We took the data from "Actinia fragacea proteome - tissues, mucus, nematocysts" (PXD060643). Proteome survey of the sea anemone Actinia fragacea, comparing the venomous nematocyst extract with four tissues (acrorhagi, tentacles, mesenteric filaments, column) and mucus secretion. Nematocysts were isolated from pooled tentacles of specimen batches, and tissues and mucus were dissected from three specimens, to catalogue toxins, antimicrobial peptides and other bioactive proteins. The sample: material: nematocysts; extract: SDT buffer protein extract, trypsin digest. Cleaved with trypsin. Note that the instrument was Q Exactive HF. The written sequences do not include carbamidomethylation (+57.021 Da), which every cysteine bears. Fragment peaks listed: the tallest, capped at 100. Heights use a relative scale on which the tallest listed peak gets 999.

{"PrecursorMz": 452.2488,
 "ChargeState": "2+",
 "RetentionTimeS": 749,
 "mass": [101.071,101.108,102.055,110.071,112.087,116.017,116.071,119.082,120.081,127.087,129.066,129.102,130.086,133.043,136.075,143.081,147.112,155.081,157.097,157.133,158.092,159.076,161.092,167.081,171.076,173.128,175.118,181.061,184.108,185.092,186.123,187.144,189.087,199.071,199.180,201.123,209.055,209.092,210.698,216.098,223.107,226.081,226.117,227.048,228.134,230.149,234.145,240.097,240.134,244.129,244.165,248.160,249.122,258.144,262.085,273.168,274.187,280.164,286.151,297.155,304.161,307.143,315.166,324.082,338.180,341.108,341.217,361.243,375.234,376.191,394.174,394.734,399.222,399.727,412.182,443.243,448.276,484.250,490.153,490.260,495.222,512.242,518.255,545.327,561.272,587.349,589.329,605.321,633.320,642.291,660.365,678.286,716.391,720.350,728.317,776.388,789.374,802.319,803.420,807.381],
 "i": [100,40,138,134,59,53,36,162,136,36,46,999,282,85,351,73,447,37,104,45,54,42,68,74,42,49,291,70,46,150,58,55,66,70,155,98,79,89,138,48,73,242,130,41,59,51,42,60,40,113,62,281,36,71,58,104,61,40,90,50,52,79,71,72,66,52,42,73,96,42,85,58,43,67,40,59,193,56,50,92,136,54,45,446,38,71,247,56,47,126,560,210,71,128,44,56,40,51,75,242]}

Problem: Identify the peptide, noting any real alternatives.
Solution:
#1 DKAVDSLR (confident, 99%)

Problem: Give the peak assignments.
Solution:
175.118 y1
375.234 y3
490.260 y4
589.329 y5
660.365 y6
394.734 y7^2
244.129 b2
315.166 b3
158.092 y1-NH3
226.117 b2-H2O
297.155 b3-H2O
443.243 parent-H2O^2
101.108 imm K
112.087 imm R-NH3

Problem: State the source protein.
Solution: Serine/threonine-protein phosphatase 2A 65 kDa regulatory subunit A alpha isoform-like (LOC116298252, A0A6P8IC47, Actinia tenebrosa), residues 106 to 113.

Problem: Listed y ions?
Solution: y1, y3, y4, y5, y6 and y7.

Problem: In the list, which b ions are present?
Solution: b2 and b3.

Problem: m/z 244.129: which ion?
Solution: The signal at m/z 244.129 corresponds to b2, namely the first 2 residues (DK), charge 1+.